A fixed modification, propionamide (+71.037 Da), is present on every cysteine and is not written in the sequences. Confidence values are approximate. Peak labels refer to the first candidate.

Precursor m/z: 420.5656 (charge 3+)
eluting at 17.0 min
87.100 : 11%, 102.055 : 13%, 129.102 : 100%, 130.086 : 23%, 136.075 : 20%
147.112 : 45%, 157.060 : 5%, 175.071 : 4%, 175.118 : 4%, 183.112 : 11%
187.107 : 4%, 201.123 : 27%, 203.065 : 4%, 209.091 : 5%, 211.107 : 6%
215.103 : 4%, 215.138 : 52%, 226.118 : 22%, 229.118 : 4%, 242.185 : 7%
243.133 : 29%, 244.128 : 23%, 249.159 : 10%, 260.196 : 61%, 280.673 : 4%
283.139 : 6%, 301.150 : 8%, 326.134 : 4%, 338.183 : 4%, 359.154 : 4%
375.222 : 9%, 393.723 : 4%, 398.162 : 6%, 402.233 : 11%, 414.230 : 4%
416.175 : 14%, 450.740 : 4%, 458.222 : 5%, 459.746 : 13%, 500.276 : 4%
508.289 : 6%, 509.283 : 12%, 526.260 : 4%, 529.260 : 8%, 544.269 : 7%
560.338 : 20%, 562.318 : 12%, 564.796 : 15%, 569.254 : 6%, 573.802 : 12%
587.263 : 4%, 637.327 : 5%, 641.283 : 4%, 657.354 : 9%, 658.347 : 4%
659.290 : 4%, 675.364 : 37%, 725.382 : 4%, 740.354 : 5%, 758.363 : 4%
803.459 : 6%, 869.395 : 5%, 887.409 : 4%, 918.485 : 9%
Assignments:
147.11	y1 +K
260.20	y2 +L
375.22	y3 +D
560.34	y5 +GK
280.67	y5 2+
675.36	y6 +N(deam)
338.18	y6 2+
803.46	y7 +K
402.23	y7 2+
918.49	y8 +D
459.75	y8 2+
509.28	y9 2+ +V
573.80	y10 2+ +E
243.13	b2 +IE
129.10	y1-H2O
130.09	y1-NH3
242.19	y2-H2O
657.35	y6-H2O
393.72	y7-NH3 2+
450.74	y8-H2O 2+
500.28	y9-H2O 2+
564.80	y10-H2O 2+
215.14	a2
187.11	internal VD-CO
201.12	internal EV-CO
211.11	internal EV-H2O
215.10	internal VD
229.12	internal EV
244.13	internal DK
301.15	internal KN(deam)G
359.15	internal DKN(deam)
416.18	internal DKN(deam)G
458.22	internal VDKN(deam)
102.06	imm E
What it could be: {"IEVDKN(deam)GKDLK": "99%"}
Mods: deamidation on N6 | Share of listed intensity explained: 75% | Cleavages seen: 9 of 10 | Source protein: Versican core protein (VCAN, P13611) | Location: 69-79 | Organism: Homo sapiens | Residues whose order the peaks leave open: G7-K8

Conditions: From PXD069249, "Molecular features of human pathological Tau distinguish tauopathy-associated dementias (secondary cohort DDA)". The biological source of the sample is Homo sapiens. Conditions of this sample: material: brain tissue, Brodmann area 39; extract: sarkosyl-insoluble fraction; clinical group: corticobasal degeneration. The digesting enzyme was trypsin. Instrument = Q Exactive HF; fragmentation = HCD.